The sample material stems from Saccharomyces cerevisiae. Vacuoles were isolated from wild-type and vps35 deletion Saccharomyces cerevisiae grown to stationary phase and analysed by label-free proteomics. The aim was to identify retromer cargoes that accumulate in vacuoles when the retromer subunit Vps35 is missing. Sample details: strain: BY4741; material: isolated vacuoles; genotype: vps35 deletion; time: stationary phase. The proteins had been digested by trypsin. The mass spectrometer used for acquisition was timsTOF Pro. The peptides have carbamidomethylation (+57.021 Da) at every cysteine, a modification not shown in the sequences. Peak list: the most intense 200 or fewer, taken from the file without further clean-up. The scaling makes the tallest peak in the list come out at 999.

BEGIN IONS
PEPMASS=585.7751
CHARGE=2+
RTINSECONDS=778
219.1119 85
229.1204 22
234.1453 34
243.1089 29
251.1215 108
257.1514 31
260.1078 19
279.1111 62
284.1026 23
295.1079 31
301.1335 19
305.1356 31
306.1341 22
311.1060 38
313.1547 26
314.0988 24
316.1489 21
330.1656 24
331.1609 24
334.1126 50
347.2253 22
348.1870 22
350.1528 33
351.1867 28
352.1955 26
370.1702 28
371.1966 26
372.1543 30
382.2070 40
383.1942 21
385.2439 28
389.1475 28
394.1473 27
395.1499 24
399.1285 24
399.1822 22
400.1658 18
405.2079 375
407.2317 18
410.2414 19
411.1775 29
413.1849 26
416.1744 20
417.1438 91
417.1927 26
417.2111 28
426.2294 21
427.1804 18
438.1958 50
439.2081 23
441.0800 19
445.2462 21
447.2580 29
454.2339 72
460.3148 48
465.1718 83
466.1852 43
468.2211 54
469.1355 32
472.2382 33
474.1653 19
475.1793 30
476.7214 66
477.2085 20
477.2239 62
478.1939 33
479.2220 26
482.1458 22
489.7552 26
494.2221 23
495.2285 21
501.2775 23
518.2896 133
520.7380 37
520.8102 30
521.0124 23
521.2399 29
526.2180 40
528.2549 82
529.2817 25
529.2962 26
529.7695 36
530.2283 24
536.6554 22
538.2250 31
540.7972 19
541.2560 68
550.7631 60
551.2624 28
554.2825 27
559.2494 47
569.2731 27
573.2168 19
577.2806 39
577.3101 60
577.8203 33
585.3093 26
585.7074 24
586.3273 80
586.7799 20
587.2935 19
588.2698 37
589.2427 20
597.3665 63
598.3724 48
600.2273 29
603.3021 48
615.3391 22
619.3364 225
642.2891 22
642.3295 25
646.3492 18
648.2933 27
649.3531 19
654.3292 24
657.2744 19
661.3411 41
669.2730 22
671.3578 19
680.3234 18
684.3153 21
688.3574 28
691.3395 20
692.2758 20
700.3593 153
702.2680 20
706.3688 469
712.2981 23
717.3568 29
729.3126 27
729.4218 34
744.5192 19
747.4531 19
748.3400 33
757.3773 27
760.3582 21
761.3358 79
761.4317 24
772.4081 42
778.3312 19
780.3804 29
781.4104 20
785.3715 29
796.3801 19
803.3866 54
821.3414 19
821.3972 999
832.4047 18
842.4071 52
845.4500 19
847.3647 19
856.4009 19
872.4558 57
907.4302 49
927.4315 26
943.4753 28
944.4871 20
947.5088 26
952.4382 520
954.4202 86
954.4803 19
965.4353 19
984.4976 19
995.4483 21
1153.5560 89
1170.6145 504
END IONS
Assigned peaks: 234.1453 y2+ +SK, 348.1870 y3+ +N, 405.2079 y4+ +G, 518.2896 y5+ +I, 619.3364 y6+ +T, 706.3688 y7+ +S, 821.3972 y8+ +D, 952.4382 y9+ +M, 476.7214 y9++, 219.1119 b2+ +AF, 350.1528 b3+ +M, 465.1718 b4+ +D, 331.1609 y3-NH3+, 688.3574 y7-H2O+, 803.3866 y8-H2O+, 541.2560 y10-H2O++, 748.3400 b7-H2O+, 477.2239 y9++ iso1
Possible sequences:
1. AFMDSTIGNSK - 99%
Modifications: none
Chemical formula: C49H79N13O18S
Calculated monoisotopic mass: 1169.5387 Da
Error: -2.6 ppm
Explained intensity: 39%
Bonds covered: 8 of 10
Protein: Cohesin subunit SCC3 (IRR1, P40541)
Location: 733-743
Neutral mass: 1169.536 Da
Order taken from the database: A1-F2, S10-K11